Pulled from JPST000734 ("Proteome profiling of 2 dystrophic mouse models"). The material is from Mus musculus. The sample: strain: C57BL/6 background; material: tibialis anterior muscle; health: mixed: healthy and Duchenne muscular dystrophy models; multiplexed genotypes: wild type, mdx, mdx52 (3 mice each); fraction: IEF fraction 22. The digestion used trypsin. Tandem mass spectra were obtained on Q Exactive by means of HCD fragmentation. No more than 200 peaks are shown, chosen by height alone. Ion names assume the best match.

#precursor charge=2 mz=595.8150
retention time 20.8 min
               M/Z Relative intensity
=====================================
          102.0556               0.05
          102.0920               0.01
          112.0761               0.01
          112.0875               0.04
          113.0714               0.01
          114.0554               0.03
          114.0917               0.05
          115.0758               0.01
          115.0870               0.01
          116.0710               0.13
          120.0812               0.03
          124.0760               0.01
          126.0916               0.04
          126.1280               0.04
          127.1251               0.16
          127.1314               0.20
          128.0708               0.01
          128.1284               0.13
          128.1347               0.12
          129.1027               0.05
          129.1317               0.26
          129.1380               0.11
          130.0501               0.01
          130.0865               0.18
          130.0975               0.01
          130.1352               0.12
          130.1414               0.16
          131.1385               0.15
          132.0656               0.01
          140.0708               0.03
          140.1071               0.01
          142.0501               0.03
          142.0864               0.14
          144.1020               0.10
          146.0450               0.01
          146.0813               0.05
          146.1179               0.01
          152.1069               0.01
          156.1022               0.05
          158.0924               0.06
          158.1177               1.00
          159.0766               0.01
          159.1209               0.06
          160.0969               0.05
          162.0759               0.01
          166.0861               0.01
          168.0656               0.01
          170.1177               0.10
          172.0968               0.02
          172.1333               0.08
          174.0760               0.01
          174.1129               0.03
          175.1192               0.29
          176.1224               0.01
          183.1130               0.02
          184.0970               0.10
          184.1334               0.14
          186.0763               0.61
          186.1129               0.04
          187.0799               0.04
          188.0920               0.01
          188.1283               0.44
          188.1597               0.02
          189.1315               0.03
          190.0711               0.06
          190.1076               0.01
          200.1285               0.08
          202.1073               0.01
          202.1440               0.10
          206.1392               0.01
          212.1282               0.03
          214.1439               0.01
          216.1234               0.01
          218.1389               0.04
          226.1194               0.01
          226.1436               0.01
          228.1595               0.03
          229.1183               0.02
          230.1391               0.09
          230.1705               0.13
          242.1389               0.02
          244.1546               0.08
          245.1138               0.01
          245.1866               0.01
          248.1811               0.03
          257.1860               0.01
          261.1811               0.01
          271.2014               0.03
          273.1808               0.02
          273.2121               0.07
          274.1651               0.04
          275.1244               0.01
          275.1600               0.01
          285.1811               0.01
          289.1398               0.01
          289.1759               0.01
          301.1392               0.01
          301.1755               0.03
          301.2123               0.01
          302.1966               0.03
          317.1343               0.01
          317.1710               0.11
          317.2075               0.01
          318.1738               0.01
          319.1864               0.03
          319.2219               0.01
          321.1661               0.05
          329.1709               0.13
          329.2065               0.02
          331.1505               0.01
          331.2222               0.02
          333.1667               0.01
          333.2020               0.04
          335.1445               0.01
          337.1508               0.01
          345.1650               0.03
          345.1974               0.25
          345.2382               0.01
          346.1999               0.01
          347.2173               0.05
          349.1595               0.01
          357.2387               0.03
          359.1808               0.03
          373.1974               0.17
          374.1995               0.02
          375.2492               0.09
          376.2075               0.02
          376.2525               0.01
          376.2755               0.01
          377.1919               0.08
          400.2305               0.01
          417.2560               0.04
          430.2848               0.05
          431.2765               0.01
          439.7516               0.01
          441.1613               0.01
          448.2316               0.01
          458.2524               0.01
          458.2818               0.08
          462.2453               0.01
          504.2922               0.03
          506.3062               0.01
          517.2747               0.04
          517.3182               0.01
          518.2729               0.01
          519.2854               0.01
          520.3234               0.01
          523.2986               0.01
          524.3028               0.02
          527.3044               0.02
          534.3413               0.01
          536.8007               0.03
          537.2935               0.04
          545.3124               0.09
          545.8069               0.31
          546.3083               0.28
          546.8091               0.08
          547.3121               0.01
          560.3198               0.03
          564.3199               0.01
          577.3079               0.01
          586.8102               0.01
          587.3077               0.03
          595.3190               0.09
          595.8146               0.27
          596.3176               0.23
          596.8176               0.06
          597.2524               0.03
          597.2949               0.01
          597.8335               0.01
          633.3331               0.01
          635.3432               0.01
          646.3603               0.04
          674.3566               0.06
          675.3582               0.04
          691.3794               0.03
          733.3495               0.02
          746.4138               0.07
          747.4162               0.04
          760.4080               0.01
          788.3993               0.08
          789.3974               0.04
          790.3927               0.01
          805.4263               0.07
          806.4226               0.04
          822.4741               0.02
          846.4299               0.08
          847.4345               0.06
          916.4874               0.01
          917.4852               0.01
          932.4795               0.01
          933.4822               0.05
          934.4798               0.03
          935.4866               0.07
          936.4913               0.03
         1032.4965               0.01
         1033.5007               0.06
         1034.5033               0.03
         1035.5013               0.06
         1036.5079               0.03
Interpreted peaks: imm E at 102.06 | imm R-NH3 at 112.09 | reporter ion at 126.13 | reporter ion at 127.13 | reporter ion at 127.13 | reporter ion at 128.13 | reporter ion at 128.13 | reporter ion at 129.13 | reporter ion at 129.14 | reporter ion at 130.14 | reporter ion at 130.14 | reporter ion at 131.14 | y1-NH3 at 158.09 | y1 at 175.12 | y1 isotope at 176.12 | intact tag at 230.17 | b1 at 345.20 | b1 isotope at 346.20 | a2 at 430.28 | b2 at 458.28 | y3 at 517.27 | a3 at 517.32 | y3 isotope at 518.27 | b3-H2O at 527.30 | b3 at 545.31 | precursor-H2O²⁺ at 586.81 | precursor-NH3²⁺ at 587.31 | precursor²⁺ at 595.81 | precursor²⁺ isotope at 596.32 | precursor²⁺ 2nd isotope at 596.82 | a4 at 646.36 | b4 at 674.36 | b4 isotope at 675.36 | y5 at 733.35 | a5 at 760.41 | b5 at 788.40 | b5 isotope at 789.40 | y6 at 846.43 | y6 isotope at 847.43
Shortlist: {"[+229.1629]-DISENK[+100.0160]R": "90%"}
Mods: a TMT 6/10/11-plex tag on the N-terminus and succinylation on K6
Formula: C46[13C]4H84N13[15N]O19
Explained intensity: 32%
Bonds covered: 6 of 6
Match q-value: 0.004
Species: Mus musculus
Observed mass: 1189.615 Da
Stretches of unproven order: none